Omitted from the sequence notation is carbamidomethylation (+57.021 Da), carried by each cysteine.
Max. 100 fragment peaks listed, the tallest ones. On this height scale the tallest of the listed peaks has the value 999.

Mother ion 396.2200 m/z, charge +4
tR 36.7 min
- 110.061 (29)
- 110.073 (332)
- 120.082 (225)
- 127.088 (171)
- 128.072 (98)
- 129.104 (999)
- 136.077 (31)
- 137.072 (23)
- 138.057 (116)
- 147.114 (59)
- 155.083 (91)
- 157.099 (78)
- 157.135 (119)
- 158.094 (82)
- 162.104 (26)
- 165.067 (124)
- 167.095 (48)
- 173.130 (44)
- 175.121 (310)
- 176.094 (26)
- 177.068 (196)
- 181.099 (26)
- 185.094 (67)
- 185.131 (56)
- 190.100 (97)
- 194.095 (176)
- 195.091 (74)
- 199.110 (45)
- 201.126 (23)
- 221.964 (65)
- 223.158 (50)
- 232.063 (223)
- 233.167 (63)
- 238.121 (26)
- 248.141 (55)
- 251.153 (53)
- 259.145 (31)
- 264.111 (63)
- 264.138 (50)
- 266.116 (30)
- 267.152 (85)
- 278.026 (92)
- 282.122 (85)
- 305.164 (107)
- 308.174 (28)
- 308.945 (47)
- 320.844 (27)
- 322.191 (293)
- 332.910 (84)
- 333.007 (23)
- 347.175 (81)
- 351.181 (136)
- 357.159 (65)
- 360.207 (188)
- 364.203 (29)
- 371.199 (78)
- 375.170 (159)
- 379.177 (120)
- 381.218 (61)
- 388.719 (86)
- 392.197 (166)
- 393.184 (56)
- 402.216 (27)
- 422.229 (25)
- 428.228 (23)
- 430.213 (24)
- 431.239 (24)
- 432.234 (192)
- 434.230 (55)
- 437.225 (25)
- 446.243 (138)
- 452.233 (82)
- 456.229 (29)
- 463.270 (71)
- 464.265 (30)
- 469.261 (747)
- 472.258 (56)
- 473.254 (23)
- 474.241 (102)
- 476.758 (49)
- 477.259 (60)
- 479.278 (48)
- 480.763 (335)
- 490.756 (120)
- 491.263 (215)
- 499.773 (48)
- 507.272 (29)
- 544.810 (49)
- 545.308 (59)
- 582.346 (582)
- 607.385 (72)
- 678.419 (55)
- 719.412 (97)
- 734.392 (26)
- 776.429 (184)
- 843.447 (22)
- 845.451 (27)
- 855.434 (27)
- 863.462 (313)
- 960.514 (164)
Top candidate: [Acetyl]-PGPTVKPSGHLFFR, near certain, 99%
Modifications: acetylation on the N-terminus | Formula: C75H112N20O18 | Calculated monoisotopic mass: 1580.8463 Da | Explained intensity: 51% | Source protein: BRO1 domain-containing protein BROX (BROX, Q5VW32) | Position in protein: 297-310 | Measured neutral mass: 1580.851 Da | Residues whose order the peaks leave open: P1-V5
Peaks accounted for: {"y3": 469.261, "y4": 582.346, "y8^2": 480.763, "imm(H)": 110.073, "b9": 863.462, "y1": 175.121, "y2": 322.191, "imm(F)": 120.082, "b9^2": 432.234, "b7^2": 360.207, "y6": 776.429, "int. GP-28": 127.088, "y8": 960.514, "int. PSGH": 379.177, "y2-17": 305.164, "b7": 719.412, "int. GP": 155.083, "y6^2": 388.719, "int. SGH": 282.122, "y1-17": 158.094, "y3-17": 452.233, "int. PS-28": 157.099, "int. GH": 195.091, "int. PS": 185.094, "int. SGH-18": 264.111, "y9^2 13C": 545.308, "int. HL": 251.153, "int. HL-28": 223.158, "y9^2": 544.810, "int. GH-28": 167.095, "int. PT": 199.110, "int. TV-28": 173.130, "int. GHL": 308.174, "b9-18": 845.451, "y8^3": 320.844, "int. PT-18": 181.099, "int. TV": 201.126}

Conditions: The sample analysed here came from Homo sapiens. Fragmented using HCD.